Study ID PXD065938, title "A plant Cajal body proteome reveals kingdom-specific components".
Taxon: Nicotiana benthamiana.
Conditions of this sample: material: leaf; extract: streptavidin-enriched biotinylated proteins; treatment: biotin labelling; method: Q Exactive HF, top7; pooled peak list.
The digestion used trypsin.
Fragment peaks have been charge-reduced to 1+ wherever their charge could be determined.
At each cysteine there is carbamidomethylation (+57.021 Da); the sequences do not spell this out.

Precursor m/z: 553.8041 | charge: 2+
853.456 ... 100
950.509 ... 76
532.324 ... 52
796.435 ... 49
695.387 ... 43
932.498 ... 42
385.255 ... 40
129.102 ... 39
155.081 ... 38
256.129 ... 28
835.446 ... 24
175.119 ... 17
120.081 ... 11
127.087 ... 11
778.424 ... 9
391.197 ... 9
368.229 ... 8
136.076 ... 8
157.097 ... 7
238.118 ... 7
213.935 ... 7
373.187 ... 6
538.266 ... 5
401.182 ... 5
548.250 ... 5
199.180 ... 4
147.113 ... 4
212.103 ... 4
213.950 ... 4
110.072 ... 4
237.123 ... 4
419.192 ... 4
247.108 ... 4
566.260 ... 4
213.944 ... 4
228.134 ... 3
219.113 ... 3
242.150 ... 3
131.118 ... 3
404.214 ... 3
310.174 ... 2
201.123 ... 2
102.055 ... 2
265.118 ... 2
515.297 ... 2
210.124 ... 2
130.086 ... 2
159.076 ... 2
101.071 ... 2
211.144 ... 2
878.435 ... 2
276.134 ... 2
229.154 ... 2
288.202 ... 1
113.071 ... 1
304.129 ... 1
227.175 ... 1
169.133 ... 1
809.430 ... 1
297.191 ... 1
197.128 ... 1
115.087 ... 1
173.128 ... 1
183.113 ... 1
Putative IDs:
  GVPGTYFPLR (very high)
PTMs: none
Precursor error: +1.5 ppm
Matched intensity: 80%
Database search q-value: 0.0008
Precursor neutral mass: 1105.594 Da
Order not shown by the fragments: G1-V2
Explained peaks: Imm-F (120.08) | int(PG-CO) (127.09) | a2 (129.10) | Imm-Y (136.08) | int(PG) (155.08) | b2 (157.10) | int(GT) (159.08) | int(VP-CO) (169.13) | y1 (175.12) | int(VP) (197.13) | int(PL) (211.14) | int(TY-CO) (237.12) | int(PGT-H2O) (238.12) | int(TY-H2O) (247.11) | int(PGT) (256.13) | int(TY) (265.12) | y2 (288.20) | y3-NH3 (368.23) | y3 (385.26) | int(PGTY) (419.19) | y4-NH3 (515.30) | y4 (532.32) | int(PGTYF) (566.26) | y5 (695.39) | y6-H2O (778.42) | y6 (796.44) | y7-H2O (835.45) | y7 (853.46) | y8 (950.51)